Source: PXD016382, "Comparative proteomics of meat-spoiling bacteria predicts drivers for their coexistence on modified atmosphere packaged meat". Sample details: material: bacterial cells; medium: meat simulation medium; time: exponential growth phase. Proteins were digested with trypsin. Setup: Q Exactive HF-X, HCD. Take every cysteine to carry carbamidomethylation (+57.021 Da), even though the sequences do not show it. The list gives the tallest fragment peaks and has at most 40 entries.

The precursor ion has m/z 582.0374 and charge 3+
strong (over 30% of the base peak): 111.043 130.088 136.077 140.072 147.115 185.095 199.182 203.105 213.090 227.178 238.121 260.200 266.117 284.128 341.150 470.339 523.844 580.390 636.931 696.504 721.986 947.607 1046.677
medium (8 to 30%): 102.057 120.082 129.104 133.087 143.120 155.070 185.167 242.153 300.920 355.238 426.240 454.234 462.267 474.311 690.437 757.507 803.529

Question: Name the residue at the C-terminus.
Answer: The residue is lysine (K).

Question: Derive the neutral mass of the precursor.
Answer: Subtract 1.00728 from the m/z and multiply the result by 3: 1743.090 Da.

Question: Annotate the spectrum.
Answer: [(636.931, "y11(2+)"), (341.150, "b4-18"), (580.390, "y10(2+)"), (470.339, "y4"), (147.115, "y1"), (721.986, "y13(2+)"), (284.128, "b3-18"), (213.090, "b2-18"), (130.088, "y1-17"), (203.105, "a2"), (696.504, "y6"), (227.178, "int. LI"), (260.200, "y2"), (1046.677, "y9"), (947.607, "y8"), (199.182, "int. LI-28"), (523.844, "y9(2+)"), (129.104, "y1-18"), (454.234, "b5-18"), (757.507, "y14(2+)"), (474.311, "y8(2+)"), (102.057, "a1"), (242.153, "int. AGL"), (355.238, "int. AGLI")]

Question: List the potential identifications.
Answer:
1. ETAGLILVNHLLPLIK, firm

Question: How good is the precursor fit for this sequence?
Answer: The error is +14.0 ppm, given a calculated m/z of 582.0292.

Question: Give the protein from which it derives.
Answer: o-succinylbenzoate synthase (menC, A0AAW9K318, Carnobacterium maltaromaticum), residues 62 to 77.

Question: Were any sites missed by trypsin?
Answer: It has none.

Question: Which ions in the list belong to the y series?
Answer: y1, y2, y4, y6, y8, y9, y10, y11, y13 and y14.